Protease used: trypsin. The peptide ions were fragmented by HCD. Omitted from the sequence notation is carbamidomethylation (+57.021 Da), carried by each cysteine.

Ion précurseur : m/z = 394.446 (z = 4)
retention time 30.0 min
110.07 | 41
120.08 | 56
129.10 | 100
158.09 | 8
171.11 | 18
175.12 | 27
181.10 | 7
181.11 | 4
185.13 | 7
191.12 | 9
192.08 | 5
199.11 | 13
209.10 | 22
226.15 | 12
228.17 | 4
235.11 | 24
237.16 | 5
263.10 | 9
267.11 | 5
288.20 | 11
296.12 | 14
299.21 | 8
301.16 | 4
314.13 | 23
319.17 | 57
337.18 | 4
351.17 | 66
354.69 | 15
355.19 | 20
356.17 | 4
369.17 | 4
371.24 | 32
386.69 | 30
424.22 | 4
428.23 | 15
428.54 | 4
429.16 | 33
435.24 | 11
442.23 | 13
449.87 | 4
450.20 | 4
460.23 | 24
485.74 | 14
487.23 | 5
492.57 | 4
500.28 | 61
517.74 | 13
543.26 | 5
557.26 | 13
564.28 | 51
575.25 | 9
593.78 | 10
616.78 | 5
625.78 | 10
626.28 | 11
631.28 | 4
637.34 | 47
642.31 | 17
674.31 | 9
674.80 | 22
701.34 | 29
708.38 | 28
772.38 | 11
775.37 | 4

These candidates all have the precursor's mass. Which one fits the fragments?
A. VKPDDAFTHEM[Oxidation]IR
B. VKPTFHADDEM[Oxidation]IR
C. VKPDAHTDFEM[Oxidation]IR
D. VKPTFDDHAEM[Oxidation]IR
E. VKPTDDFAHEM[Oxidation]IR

E, peptide VKPTDDFAHEM[Oxidation]IR.

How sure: 99%
Matched peaks: imm(H) (110.07), imm(F) (120.08), y1-NH3 (158.09), y1 (175.12), b2 (228.17), y2 (288.20), int PTD-H2O (296.12), int PTD (314.13), y5-CH4SO 2+ (319.17), y5 2+ (351.17), y6-CH4SO 2+ (354.69), int FAH (356.17), y3-CH4SO (371.24), y6 2+ (386.69), y7-CH4SO 2+ (428.23), int PTDD (429.16), y3 (435.24), int KPTD (442.23), y11 3+ (449.87), y11 3+ isotope (450.20), y7 2+ (460.23), y8-CH4SO 2+ (485.74), y12 3+ (492.57), y4-CH4SO (500.28), y8 2+ (517.74), y9-CH4SO 2+ (543.26), y4 (564.28), y9 2+ (575.25), y10-CH4SO 2+ (593.78), y10-H2O 2+ (616.78), y10 2+ (625.78), y10 2+ isotope (626.28), y5-CH4SO (637.34), y11-CH4SO 2+ (642.31), y11 2+ (674.31), y5 (701.34), y6-CH4SO (708.38), y6 (772.38)